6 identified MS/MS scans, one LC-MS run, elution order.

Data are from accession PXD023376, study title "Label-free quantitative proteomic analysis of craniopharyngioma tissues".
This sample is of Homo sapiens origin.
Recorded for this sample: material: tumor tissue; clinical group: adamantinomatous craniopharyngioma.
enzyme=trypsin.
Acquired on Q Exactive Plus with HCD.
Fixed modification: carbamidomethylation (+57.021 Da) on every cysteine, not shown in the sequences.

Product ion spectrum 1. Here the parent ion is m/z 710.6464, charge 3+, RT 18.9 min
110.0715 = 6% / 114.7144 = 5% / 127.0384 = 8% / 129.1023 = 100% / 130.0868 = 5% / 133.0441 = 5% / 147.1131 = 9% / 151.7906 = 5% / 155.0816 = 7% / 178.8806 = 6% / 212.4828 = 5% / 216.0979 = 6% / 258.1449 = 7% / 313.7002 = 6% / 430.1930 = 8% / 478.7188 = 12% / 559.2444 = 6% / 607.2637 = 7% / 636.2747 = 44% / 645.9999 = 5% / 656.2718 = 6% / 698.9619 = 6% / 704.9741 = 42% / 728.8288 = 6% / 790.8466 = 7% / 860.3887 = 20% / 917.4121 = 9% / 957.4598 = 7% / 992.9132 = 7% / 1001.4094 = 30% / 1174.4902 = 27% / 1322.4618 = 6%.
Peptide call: KGEDEDKGPPCGPVNCNEK
Confidence: 0.99
Bonds covered: 10 of 18
Labelled peaks:
- 129.10: y1-H2O+
- 636.27: y11++
- 704.97: p-NH3+++
- 1001.41: y18++
- 1174.49: y10+
- 860.39: y7+
- 478.72: b9++
- 917.41: y8+
- 147.11: y1+
- 430.19: b4+
- 155.08: int GP
- 992.91: y18-NH3++
- 607.26: b11++
- 790.85: b15++
- 258.14: y2-H2O+
- 728.83: y13++
- 559.24: b5+
- 656.27: y12-NH3++
- 133.04: C(cam) immonium
- 130.09: y1-NH3+

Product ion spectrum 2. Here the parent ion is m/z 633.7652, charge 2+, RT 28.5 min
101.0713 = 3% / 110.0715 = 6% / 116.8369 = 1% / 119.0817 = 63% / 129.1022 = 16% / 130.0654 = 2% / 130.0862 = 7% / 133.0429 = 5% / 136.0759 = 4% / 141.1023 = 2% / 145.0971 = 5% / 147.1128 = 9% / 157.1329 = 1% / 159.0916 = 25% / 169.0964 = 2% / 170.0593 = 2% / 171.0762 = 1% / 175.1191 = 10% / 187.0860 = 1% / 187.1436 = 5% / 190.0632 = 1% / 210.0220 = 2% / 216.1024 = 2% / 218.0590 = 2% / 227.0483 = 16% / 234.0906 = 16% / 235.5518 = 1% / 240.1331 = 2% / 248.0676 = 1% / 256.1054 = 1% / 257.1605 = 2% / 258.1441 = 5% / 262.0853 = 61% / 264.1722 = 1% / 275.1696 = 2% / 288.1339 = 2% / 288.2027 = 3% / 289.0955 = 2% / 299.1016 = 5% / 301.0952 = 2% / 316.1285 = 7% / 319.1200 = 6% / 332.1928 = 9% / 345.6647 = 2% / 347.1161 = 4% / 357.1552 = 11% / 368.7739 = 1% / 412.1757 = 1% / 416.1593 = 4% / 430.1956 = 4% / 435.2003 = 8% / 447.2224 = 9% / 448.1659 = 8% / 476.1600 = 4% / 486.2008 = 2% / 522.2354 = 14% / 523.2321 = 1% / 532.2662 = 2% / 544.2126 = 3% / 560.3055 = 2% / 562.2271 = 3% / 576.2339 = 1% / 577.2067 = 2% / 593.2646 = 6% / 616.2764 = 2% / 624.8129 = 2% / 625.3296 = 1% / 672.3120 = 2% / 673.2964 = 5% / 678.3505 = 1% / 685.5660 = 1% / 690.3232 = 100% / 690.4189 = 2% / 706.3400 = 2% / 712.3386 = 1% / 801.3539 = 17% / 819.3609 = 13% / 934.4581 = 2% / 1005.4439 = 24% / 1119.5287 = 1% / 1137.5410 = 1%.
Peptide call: TCWEPASCQK
Confidence: 0.99
Bonds covered: 8 of 9
Labelled peaks:
- 690.32: y6+
- 262.09: b2+
- 159.09: W immonium
- 1005.44: y8+
- 801.35: y7-H2O+
- 129.10: y1-H2O+
- 234.09: a2+
- 522.24: y4+
- 819.36: y7+
- 147.11: y1+
- 435.20: y3+
- 448.17: b3+
- 316.13: int WE
- 130.09: y1-NH3+
- 593.26: y5+
- 319.12: int CW-CO
- 133.04: C(cam) immonium
- 673.30: y6-NH3+
- 258.14: y2-NH3+
- 476.16: int CWE
- 347.12: int CW
- 416.16: int PASC
- 101.07: Q immonium
- 275.17: y2+
- 672.31: y6-H2O+
- 345.66: y6++
- 169.10: int PA
- 289.10: int CQ
- 141.10: int PA-CO
- 577.21: b4+
- 288.13: y5-H2O++
- 257.16: y2-H2O+
- 248.07: int SC

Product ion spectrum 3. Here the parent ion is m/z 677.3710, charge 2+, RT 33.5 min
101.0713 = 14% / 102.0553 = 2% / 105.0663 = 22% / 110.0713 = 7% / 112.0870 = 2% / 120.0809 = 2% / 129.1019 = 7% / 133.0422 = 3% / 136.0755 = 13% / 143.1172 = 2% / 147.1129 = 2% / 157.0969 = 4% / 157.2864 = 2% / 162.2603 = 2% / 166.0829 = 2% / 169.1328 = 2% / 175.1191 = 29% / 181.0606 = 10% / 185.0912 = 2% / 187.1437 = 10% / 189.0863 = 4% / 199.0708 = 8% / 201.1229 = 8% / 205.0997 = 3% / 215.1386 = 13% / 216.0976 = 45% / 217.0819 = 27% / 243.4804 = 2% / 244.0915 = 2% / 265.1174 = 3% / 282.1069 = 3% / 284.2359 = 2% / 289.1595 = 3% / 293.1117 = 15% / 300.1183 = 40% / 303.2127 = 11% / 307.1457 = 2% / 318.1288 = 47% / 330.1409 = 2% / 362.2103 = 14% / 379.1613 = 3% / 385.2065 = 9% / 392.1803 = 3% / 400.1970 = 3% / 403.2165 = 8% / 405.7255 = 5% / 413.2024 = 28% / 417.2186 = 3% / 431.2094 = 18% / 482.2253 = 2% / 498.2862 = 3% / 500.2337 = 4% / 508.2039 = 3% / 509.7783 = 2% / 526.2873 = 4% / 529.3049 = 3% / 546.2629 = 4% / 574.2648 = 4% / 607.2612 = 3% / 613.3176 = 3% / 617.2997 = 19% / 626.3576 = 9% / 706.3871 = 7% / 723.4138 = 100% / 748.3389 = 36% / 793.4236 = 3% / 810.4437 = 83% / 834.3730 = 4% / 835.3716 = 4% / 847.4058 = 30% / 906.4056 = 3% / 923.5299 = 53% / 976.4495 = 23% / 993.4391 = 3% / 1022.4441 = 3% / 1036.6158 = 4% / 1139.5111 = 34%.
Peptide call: SETILSPPPEKR
Confidence: 0.99
Bonds covered: 9 of 11
Labelled peaks:
- 723.41: y6+
- 810.44: y7+
- 923.53: y8+
- 318.13: b3+
- 300.12: b3-H2O+
- 175.12: y1+
- 413.20: b4-H2O+
- 217.08: b2+
- 431.21: b4+
- 362.21: y6++
- 215.14: int TI
- 303.21: y2+
- 187.14: int TI-CO
- 626.36: y5+
- 199.07: b2-H2O+
- 201.12: int LS
- 403.22: a4+
- 706.39: y6-NH3+
- 405.73: y7++
- 1036.62: y9+
- 526.29: b5-H2O+
- 189.09: a2+
- 157.10: int SP-CO
- 529.30: y4+
- 793.42: y7-NH3+
- 613.32: b6-H2O+
- 112.09: R-NH3 immonium
- 102.06: E immonium
- 185.09: int SP
Likely also present: SQYEVMAEQNR [z=2] - b2+ 216.10, y2+ 289.16, b3+ 379.16, y3+ 417.22, b4+ 508.20, y4+ 546.26, y5+ 617.30, y6+ 748.34, y7+ 847.41, y8+ 976.45, y9+ 1139.51

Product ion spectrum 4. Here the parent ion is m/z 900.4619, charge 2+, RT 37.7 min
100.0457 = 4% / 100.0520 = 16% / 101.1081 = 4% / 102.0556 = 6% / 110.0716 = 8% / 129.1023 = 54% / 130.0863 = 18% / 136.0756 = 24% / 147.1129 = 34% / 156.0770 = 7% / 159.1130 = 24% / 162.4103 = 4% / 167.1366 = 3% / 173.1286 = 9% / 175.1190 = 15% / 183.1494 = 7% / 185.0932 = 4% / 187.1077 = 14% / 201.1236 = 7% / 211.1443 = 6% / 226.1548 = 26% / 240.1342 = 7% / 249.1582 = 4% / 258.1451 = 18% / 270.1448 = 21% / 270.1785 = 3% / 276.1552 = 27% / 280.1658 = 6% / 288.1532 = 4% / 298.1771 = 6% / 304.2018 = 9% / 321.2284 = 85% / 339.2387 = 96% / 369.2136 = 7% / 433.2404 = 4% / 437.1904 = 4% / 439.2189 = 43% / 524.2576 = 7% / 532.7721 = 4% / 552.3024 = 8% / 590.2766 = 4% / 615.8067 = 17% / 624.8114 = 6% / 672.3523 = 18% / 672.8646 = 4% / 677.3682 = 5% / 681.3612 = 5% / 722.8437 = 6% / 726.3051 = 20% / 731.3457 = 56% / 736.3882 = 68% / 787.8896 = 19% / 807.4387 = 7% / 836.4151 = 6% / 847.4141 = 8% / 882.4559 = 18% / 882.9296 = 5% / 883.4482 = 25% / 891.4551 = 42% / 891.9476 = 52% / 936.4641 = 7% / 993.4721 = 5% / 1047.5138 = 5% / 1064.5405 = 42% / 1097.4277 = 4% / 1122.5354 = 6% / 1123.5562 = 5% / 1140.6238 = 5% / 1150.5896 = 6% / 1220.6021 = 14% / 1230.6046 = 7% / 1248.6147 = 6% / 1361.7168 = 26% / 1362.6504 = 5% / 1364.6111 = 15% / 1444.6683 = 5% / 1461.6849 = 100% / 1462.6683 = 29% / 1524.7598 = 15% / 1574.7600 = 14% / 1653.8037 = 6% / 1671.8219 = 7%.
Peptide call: KPLPGNAEEQPSLYEK
Confidence: 0.99
Bonds covered: 12 of 15
Labelled peaks:
- 1461.68: y13+
- 339.24: b3+
- 321.23: b3-H2O+
- 736.39: y6+
- 731.35: y13++
- 129.10: y1-H2O+
- 891.95: p-NH3++
- 439.22: y3+
- 1064.54: b10+
- 891.46: p-H2O++
- 147.11: y1+
- 276.16: y2+
- 1361.72: b13+
- 226.15: b2+
- 136.08: Y immonium
- 787.89: y14++
- 130.09: y1-NH3+
- 258.15: y2-H2O+
- 672.35: b13-H2O++
- 615.81: b12-H2O++
- 1524.76: b14+
- 1364.61: y12+
- 1574.76: y14+
- 173.13: int SL-CO
- 552.30: y4+
- 847.41: y7-NH3+
- 183.15: int PL-CO
- 524.26: b10-NH3++
- 807.44: b8+
- 1671.82: y15+
- 201.12: int SL
- 936.46: b9+
- 1230.60: b12-H2O+
- 1248.61: b12+
- 722.84: y13-NH3++
- 211.14: int PL
- 624.81: b12++
- 836.42: y15++
- 1653.80: b15+
- 1122.54: y9+
- 280.17: int PSL-H2O
- 102.06: E immonium
- 298.18: int PSL
- 1047.51: b10-NH3+
- 1444.67: y13-NH3+
- 681.36: b13++
- 993.47: y8+
- 185.09: int PS
- 101.11: a1+
- 532.77: b10++

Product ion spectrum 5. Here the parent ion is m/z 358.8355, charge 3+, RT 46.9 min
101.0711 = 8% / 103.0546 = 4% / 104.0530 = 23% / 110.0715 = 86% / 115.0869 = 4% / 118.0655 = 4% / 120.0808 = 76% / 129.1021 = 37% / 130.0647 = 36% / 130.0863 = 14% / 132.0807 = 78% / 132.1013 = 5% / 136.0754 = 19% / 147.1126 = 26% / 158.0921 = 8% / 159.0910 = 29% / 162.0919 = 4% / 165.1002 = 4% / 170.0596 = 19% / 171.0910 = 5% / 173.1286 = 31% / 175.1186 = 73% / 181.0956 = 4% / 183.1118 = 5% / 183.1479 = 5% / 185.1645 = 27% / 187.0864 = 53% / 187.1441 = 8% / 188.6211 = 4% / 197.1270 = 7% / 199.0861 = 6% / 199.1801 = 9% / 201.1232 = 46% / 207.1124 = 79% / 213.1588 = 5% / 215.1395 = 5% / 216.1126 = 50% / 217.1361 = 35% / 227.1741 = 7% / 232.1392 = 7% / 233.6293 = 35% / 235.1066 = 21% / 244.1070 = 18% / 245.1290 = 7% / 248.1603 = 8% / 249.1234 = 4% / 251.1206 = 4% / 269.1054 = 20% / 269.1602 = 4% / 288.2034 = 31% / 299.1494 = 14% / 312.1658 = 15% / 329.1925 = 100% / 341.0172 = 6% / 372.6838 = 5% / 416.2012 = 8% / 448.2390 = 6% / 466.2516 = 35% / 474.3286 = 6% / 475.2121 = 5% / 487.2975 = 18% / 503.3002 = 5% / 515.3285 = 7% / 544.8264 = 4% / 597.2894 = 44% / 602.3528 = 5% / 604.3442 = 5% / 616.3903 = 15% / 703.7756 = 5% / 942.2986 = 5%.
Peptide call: GWSFMHPGR
Confidence: 0.99
Bonds covered: 7 of 8
Labelled peaks:
- 329.19: y3+
- 110.07: H immonium
- 207.11: int SF-CO
- 120.08: F immonium
- 175.12: y1+
- 216.11: a2+
- 597.29: y5+
- 233.63: y4++
- 466.25: y4+
- 159.09: W immonium
- 104.05: M immonium
- 235.11: int SF
- 269.11: int MH
- 244.11: b2+
- 312.17: y3-NH3+
- 299.15: y5++
- 416.20: y7++
- 158.09: y1-NH3+
- 232.14: y2+
- 448.24: y4-H2O+
- 372.68: y6++
- 165.10: y3++

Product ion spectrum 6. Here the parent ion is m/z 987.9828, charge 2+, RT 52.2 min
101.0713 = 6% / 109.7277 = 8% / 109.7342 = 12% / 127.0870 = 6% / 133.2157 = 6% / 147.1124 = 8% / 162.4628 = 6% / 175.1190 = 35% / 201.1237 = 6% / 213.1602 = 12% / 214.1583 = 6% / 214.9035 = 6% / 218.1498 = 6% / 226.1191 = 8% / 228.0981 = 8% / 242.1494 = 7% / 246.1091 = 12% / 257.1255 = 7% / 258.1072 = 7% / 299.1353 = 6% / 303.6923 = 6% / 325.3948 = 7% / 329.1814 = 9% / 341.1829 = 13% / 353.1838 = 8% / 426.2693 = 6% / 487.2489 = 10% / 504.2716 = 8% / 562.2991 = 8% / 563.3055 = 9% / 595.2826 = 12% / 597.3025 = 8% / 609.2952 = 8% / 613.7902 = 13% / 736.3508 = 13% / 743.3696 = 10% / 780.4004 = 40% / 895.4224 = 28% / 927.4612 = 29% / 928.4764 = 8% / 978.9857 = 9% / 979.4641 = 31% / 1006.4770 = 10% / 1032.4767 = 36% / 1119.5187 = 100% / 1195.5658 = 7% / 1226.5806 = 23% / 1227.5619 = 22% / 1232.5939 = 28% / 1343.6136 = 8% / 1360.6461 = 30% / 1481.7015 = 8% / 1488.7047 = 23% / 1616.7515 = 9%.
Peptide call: SASLQQQISHDSGAATFAR
Confidence: 0.99
Bonds covered: 11 of 18
Labelled peaks:
- 1119.52: y11+
- 780.40: y8+
- 1032.48: y10+
- 175.12: y1+
- 979.46: p-NH3++
- 1360.65: y13+
- 895.42: y9+
- 1232.59: y12+
- 1488.70: y14+
- 341.18: b4-H2O+
- 736.35: y14-NH3++
- 246.11: b3+
- 743.37: b7+
- 487.25: b5+
- 978.99: p-H2O++
- 1616.75: y15+
- 329.18: int SLQ
- 597.30: b6-H2O+
- 1343.61: y13-NH3+
- 1481.70: b15+
- 228.10: b3-H2O+
- 1195.57: b11+
- 257.13: int QQ
- 242.15: int LQ
- 201.12: int SL
- 101.07: Q immonium